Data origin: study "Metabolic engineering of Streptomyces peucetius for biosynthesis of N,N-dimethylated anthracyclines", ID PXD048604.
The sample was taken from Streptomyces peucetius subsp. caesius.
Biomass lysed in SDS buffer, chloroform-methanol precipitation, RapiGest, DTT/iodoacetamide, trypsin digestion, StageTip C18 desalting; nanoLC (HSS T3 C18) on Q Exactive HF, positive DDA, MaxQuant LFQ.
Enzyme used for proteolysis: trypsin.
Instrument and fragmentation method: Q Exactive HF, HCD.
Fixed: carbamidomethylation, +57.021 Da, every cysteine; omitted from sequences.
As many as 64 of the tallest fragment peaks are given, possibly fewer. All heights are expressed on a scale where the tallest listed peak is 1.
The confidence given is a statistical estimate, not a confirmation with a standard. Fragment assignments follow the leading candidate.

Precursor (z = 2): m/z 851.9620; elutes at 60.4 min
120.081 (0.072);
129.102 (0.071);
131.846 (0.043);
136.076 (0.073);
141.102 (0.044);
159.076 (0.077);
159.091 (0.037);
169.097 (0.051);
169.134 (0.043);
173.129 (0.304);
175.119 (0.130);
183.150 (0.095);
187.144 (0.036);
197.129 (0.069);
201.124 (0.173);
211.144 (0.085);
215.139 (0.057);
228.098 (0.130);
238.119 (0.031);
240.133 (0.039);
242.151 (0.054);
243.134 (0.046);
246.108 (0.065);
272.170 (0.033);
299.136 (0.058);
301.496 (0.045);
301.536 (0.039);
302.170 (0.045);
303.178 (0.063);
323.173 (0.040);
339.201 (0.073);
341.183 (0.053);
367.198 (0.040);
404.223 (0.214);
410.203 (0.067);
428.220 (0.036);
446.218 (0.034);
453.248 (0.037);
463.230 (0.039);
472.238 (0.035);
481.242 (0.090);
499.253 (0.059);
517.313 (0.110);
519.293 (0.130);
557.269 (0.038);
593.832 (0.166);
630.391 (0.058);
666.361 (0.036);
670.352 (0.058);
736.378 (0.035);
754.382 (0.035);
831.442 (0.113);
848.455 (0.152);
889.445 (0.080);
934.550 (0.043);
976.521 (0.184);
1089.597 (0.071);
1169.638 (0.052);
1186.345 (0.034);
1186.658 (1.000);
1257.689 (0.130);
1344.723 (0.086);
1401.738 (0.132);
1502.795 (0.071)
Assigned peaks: 175.119 = y(1) | 303.178 = y(2) | 404.223 = y(3) | 517.313 = y(4) | 630.391 = y(5) | 848.455 = y(6) | 976.521 = y(7) | 1089.597 = y(8) | 1186.658 = y(9) | 593.832 = y(9)^2+ | 1257.689 = y(10) | 1344.723 = y(11) | 1401.738 = y(12) | 1502.795 = y(13) | 201.124 = b(2) | 302.170 = b(3) | 446.218 = b(5) | 831.442 = y(6)-NH3 | 1169.638 = y(9)-NH3 | 341.183 = b(4)-H2O | 428.220 = b(5)-H2O | 499.253 = b(6)-H2O | 173.129 = a(2) | 141.102 = internal AP-CO | 159.076 = internal TG | 169.097 = internal AP | 183.150 = internal PL-CO | 187.144 = internal LT-CO | 197.129 = internal LT-H2O | 211.144 = internal PL | 215.139 = internal LT | 228.098 = internal TGS-H2O | 242.151 = internal LQ | 246.108 = internal TGS | 339.201 = internal PLQ | 557.269 = internal PLQW(+31.99) | 670.352 = internal PLQW(+31.99)L | 159.091 = W immonium
Sequences that fit: {"SLTGSAPLQW(+31.99)LITQR": 0.90}
Mass error: +2.6 ppm; Explained intensity: 77%; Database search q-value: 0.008; Source protein: Helix-turn-helix domain-containing protein (OGH68_12710, A0ABY6I5Z3); Precursor neutral mass: 1701.909 Da; Residues whose order the peaks leave open: S1-L2